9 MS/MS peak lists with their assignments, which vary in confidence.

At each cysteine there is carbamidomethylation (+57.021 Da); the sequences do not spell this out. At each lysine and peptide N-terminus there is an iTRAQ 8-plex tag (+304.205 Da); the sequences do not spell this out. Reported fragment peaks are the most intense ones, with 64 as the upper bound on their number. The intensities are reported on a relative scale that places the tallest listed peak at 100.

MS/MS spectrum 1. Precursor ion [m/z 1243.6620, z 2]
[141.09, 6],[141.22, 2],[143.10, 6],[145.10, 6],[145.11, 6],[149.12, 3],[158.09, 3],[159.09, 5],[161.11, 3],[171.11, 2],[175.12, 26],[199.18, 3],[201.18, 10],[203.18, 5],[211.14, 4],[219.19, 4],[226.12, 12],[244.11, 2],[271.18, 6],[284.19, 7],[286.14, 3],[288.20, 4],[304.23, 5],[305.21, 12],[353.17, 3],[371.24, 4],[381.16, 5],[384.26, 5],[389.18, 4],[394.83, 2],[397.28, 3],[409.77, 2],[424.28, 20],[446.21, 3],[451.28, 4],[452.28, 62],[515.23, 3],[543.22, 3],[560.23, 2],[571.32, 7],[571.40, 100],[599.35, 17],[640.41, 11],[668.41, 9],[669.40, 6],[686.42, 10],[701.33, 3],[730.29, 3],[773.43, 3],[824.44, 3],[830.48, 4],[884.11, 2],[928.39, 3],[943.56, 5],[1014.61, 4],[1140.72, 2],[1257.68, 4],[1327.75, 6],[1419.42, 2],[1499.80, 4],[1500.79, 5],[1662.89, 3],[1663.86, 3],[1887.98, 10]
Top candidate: FFPQYGNAGWALGSN(deam)GLLLR (99%)
Assigned peaks:
y1+ 175.12
y2+ 288.20
y5+ 571.40
y6+ 686.42
y8+ 830.48
y9+ 943.56
y10+ 1014.61
y12+ 1257.68
y15+ 1499.80
y16+ 1662.89
y18+ 1887.98
b1+ 452.28
b2+ 599.35
y1-NH3+ 158.09
y2-NH3+ 271.18
y3-NH3+ 384.26
y6-NH3+ 669.40
a1+ 424.28
a3+ 668.41
internal PQ 226.12
internal GW 244.11
internal PQY 389.18
internal GLLL 397.28
internal PQYG 446.21
Imm-W 159.09
whole tag 305.21
y15+ isotope 1500.79

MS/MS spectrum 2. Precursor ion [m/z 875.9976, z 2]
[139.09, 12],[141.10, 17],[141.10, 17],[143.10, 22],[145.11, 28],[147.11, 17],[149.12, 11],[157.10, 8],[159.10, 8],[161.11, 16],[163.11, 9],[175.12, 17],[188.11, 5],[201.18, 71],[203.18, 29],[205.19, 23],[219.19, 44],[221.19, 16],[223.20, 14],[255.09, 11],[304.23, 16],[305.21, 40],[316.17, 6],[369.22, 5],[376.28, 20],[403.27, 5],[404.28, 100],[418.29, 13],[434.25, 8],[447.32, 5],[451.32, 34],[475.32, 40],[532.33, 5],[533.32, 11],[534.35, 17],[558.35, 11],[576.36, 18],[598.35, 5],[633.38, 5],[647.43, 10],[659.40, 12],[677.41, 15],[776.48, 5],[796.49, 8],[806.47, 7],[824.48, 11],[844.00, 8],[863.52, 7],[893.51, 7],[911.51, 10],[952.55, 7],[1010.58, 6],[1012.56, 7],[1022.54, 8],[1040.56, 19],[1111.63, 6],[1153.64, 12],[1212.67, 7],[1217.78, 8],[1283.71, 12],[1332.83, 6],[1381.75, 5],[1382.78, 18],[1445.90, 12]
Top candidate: VATTFSQ(deam)LM(ox)K (99%)
Assigned peaks:
y1+ 451.32
y2+ 598.35
b1+ 404.28
b2+ 475.32
b3+ 576.36
b4+ 677.41
b5+ 824.48
b6+ 911.51
b7+ 1040.56
b8+ 1153.64
y2-CH4SO+ 534.35
y3-CH4SO+ 647.43
y4-CH4SO+ 776.48
y5-CH4SO+ 863.52
y6-CH4SO+ 1010.58
y7-CH4SO+ 1111.63
y8-CH4SO+ 1212.67
y9-CH4SO+ 1283.71
b3-H2O+ 558.35
b4-H2O+ 659.40
b5-H2O+ 806.47
b7-H2O+ 1022.54
a1+ 376.28
a2+ 447.32
a5+ 796.49
a7+ 1012.56
p-CH4SO++ 844.00
whole tag 305.21

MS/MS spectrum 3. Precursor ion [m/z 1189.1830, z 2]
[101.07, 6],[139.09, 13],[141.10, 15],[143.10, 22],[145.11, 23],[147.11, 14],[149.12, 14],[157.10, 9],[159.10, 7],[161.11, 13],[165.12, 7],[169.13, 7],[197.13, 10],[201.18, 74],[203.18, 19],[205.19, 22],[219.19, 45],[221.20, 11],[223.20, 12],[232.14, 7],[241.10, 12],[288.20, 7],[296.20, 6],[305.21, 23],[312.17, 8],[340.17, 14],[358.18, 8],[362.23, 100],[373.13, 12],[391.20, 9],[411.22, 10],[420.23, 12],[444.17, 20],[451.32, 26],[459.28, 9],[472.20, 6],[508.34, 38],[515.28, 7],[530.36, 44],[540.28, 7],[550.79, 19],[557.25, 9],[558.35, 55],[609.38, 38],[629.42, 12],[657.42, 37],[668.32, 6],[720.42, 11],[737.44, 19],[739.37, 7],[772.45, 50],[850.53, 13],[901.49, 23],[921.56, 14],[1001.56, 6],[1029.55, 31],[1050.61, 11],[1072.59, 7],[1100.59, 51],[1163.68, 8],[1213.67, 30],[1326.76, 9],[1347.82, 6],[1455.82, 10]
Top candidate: GPVVDEQALIEALQTGK with an M+1 precursor (99%)
Assigned peaks:
y1+ 451.32
y2+ 508.34
y3+ 609.38
y4+ 737.44
y5+ 850.53
y6+ 921.56
y7+ 1050.61
y8+ 1163.68
y10+ 1347.82
b1+ 362.23
b2+ 459.28
b3+ 558.35
b4+ 657.42
b5+ 772.45
b6+ 901.49
b7+ 1029.55
b8+ 1100.59
b9+ 1213.67
b10+ 1326.76
y4-NH3+ 720.42
a3+ 530.36
a4+ 629.42
a7+ 1001.56
a8+ 1072.59
internal PV-CO 169.13
internal PV 197.13
internal PVV 296.20
internal DEQ 373.13
internal PVVD 411.22
internal DEQA 444.17
internal VDEQ 472.20
internal PVVDEQ 668.32
Imm-Q 101.07
whole tag 305.21

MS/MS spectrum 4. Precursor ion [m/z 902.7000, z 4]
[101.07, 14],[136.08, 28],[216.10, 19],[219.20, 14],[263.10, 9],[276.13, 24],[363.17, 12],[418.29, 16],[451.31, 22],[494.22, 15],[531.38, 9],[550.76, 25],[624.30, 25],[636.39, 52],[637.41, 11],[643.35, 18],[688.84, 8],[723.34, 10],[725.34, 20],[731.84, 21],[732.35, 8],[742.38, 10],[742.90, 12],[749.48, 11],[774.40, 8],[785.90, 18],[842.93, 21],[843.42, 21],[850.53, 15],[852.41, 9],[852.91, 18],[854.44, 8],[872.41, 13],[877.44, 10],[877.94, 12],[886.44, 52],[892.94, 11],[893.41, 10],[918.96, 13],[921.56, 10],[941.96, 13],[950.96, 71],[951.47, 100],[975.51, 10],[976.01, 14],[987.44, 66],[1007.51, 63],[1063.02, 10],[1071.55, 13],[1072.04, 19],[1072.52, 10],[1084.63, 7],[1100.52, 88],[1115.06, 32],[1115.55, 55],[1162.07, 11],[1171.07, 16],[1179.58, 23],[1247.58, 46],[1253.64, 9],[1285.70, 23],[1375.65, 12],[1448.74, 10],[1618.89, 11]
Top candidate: IIGPDVGDVDYVAWQCDQDAYATIGQK with an M+2 precursor (50%); else IIGPDVGDVDYVAWQ(deam)CDQDAYATIGQK with an M+1 precursor (20%); else IIGPDVGDVDYVAWQCDQ(deam)DAYATIGQK with an M+1 precursor (20%)
A deamidated peptide is hard to tell from a heavier isotope of the unmodified one.
Assigned peaks (first sequence):
y1+ 451.31
y3+ 636.39
y4+ 749.48
y5+ 850.53
y6+ 921.56
y7+ 1084.63
b1+ 418.29
b2+ 531.38
b10+ 1285.70
b11+ 1448.74
b13+ 1618.89
y9-NH3+ 1253.64
y13-NH3++ 892.94
Imm-Q 101.07
Imm-Y 136.08

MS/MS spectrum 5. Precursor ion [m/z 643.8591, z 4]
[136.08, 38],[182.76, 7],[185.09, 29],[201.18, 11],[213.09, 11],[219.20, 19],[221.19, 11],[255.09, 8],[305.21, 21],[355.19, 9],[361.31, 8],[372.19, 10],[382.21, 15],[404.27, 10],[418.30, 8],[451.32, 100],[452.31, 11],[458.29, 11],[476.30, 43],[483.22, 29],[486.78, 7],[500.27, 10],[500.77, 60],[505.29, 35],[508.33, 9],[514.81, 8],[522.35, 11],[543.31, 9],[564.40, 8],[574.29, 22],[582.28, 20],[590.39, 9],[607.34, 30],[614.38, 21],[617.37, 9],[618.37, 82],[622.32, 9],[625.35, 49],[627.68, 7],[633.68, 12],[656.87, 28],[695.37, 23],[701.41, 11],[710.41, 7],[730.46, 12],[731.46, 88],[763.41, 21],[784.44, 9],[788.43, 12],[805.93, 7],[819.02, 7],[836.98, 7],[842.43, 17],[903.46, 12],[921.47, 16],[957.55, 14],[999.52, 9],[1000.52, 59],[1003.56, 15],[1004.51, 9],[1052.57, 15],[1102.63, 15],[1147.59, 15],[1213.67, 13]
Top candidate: EAILPQ(deam)AGQVLFPDSSYK (95%)
Assigned peaks:
y1+ 451.32
y2+ 614.38
y3+ 701.41
y4+ 788.43
y5+ 903.46
y6+ 1000.52
y6++ 500.77
y7+ 1147.59
y7++ 574.29
y14++ 921.47
b2+ 505.29
b3+ 618.37
b4+ 731.46
b6+ 957.55
b9+ 1213.67
y8-NH3++ 622.32
a3+ 590.39
internal PD-CO 185.09
internal PD 213.09
internal PQ(deam)AGQ 483.22
internal PQ(deam)AGQV 582.28
Imm-Y 136.08
whole tag 305.21

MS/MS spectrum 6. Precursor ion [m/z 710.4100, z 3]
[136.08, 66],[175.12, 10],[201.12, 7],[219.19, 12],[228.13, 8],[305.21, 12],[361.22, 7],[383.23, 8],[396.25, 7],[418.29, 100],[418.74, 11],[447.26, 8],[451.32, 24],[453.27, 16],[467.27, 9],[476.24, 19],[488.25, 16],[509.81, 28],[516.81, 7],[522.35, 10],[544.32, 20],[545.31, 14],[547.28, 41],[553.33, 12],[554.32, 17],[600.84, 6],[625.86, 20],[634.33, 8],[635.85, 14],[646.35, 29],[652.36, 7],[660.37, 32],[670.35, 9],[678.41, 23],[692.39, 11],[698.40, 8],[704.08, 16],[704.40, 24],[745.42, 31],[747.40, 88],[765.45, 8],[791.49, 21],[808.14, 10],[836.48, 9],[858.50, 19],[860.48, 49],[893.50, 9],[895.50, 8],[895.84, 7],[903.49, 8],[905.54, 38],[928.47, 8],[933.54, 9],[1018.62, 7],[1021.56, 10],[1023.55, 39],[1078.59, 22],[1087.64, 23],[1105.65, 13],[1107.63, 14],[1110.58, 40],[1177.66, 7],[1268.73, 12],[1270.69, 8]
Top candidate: IPYLNLSYLSLADSVR with an M+1 precursor (99%)
Assigned peaks:
y1+ 175.12
y3+ 361.22
y4+ 476.24
y5+ 547.28
y6+ 660.37
y7+ 747.40
y8+ 860.48
y9+ 1023.55
y10+ 1110.58
b1+ 418.29
b3+ 678.41
b4+ 791.49
b5+ 905.54
b6+ 1018.62
b7+ 1105.65
b8+ 1268.73
b7-H2O+ 1087.64
p-H2O+++ 704.08
p-NH3+++ 704.40
internal LS 201.12
internal LN 228.13
internal PYLN 488.25
Imm-Y 136.08
whole tag 305.21

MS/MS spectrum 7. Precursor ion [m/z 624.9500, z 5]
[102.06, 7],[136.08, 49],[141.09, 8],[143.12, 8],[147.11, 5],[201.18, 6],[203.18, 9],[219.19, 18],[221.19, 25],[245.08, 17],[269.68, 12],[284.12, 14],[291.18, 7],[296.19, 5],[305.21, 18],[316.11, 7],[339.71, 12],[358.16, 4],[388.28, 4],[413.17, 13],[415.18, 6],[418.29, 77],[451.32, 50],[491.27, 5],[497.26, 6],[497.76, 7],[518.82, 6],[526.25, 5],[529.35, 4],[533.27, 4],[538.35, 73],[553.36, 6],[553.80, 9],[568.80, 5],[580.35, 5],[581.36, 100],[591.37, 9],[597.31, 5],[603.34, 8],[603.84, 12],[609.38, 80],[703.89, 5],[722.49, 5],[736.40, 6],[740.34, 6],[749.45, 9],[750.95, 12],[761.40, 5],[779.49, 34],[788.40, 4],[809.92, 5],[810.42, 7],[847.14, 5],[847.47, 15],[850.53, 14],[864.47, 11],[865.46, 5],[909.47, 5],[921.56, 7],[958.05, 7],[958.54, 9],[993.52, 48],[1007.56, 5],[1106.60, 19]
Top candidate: IYPADELVDEAVKM(ox)AAGIASK with an M+1 precursor (99%)
Assigned peaks:
y1+ 451.32
y2+ 538.35
y2++ 269.68
y3+ 609.38
y5+ 779.49
y6+ 850.53
y7+ 921.56
y9++ 750.95
y13++ 958.05
y14++ 1007.56
y19+++ 847.14
b1+ 418.29
b2+ 581.36
b4+ 749.45
b5+ 864.47
b6+ 993.52
b7+ 1106.60
y3-H2O+ 591.37
y3-H2O++ 296.19
a2+ 553.36
internal DE 245.08
internal PAD 284.12
internal ADE 316.11
internal DEL 358.16
internal PADE 413.17
internal VDEA 415.18
internal PADEL 526.25
Imm-E 102.06
Imm-Y 136.08
whole tag 305.21
y19+++ isotope 847.47

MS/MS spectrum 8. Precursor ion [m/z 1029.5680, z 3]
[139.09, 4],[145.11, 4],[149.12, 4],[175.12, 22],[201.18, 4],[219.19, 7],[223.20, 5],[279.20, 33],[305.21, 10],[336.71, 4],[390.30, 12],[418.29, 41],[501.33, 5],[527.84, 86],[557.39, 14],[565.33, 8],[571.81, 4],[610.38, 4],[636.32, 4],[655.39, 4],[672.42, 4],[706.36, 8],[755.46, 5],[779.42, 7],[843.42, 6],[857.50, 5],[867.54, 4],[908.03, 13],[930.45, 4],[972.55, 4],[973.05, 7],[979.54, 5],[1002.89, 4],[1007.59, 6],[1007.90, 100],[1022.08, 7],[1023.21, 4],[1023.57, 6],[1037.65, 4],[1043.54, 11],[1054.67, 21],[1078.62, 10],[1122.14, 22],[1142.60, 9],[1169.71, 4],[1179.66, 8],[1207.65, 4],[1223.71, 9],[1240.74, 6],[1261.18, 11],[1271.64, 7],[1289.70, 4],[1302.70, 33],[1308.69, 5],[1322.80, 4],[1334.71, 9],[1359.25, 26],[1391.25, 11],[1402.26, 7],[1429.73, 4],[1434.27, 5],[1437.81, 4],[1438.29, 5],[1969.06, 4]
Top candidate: IM(ox)YDSLVETGFGLVADGLLVDIIRR with an M+1 precursor (99%)
Assigned peaks:
y1+ 175.12
y4+ 557.39
y4++ 279.20
y5+ 672.42
y5++ 336.71
y9+ 1054.67
y9++ 527.84
y10+ 1169.71
y11+ 1240.74
y14++ 755.46
y16++ 857.50
y17++ 908.03
y18++ 972.55
y19++ 1022.08
y20++ 1078.62
y21++ 1122.14
y22++ 1179.66
y23++ 1261.18
y24++ 1334.71
b1+ 418.29
b2+ 565.33
b4+ 843.42
b5+ 930.45
b6+ 1043.54
b7+ 1142.60
b8+ 1271.64
b10+ 1429.73
y5-NH3+ 655.39
y7-NH3+ 867.54
y9-NH3+ 1037.65
y11-NH3+ 1223.71
y24-CH4SO++ 1302.70
b4-CH4SO+ 779.42
b6-CH4SO+ 979.54
b8-CH4SO+ 1207.65
b9-CH4SO+ 1308.69
a1+ 390.30
p-CH4SO+++ 1007.90
p-NH3+++ 1023.57
y18++ isotope 973.05

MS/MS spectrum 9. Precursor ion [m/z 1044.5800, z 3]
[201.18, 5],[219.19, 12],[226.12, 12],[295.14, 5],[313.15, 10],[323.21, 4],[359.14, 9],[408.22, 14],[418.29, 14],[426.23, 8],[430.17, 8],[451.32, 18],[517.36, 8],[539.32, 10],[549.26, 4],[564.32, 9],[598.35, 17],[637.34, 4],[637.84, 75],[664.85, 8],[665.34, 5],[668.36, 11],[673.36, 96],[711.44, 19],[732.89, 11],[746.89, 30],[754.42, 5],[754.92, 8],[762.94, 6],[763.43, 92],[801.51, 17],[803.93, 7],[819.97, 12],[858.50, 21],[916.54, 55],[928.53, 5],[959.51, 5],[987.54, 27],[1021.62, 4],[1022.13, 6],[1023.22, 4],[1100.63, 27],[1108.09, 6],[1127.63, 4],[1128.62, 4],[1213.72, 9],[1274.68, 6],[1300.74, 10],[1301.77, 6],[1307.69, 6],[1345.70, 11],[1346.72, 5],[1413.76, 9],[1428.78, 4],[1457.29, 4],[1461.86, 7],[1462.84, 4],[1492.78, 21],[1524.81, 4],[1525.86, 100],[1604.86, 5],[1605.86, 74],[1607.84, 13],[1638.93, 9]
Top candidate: IVAN(deam)IDPNMAFLPQSLLEFLM(ox)K with an M+2 precursor (50%); else IVANIDPN(deam)MAFLPQSLLEFLM(ox)K with an M+2 precursor (40%)
Assigned peaks (first sequence):
y1+ 451.32
y2+ 598.35
y3+ 711.44
y4+ 858.50
y5+ 987.54
y6+ 1100.63
y7+ 1213.72
y8+ 1300.74
y9+ 1428.78
y10+ 1525.86
y10++ 763.43
y11+ 1638.93
y11++ 819.97
b1+ 418.29
b2+ 517.36
b12+ 1604.86
y10-CH4SO+ 1461.86
y10-H2O++ 754.42
y10-NH3++ 754.92
internal PQS-H2O 295.14
internal PQS 313.15
internal LPQS 426.23
internal PQSLL 539.32
internal PQSLLE 668.36
b12+ isotope 1605.86

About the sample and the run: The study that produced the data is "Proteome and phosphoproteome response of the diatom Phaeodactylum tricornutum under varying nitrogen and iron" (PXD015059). The sample material stems from Phaeodactylum tricornutum. Digestion: trypsin. The instrument was LTQ Orbitrap Velos.